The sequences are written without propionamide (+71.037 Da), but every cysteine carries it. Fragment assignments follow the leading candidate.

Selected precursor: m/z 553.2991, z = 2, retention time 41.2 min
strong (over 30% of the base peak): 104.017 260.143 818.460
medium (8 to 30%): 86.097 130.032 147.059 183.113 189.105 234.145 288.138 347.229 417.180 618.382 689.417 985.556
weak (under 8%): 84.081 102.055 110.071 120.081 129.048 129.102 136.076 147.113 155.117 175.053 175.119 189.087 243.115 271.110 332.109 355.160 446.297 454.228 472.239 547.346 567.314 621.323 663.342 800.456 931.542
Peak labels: 84.081 = imm K-NH3; 86.097 = imm L/I; 102.055 = imm E; 129.102 = y1-H2O; 147.059 = a1; 147.113 = y1; 234.145 = y2; 260.143 = a2; 288.138 = b2; 347.229 = y3; 417.180 = b3; 446.297 = y4; 547.346 = y5; 618.382 = y6; 689.417 = y7; 800.456 = y8-H2O; 818.460 = y8; 931.542 = y9
Interpretation: CLEAATVLSK (firm)
Precursor error: -1.1 ppm | Intensity explained: 63% | Bond coverage: 9 of 9 | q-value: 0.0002 | From protein: Pyruvate dehydrogenase E1 component subunit beta, mitochondrial (PDHB, P11966) | Measured neutral mass: 1104.584 Da | Cleavage: one end was not made by the enzyme

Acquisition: Sampled organism(s): Bos taurus. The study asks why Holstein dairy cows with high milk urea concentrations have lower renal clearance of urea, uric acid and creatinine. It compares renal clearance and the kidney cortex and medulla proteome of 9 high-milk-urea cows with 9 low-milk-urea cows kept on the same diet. Experimental condition: strain: German Holstein; material: kidney cortex and medulla; medium: total mixed ration, 15% crude protein. Proteins were digested with trypsin. The spectra were recorded on Q Exactive HF.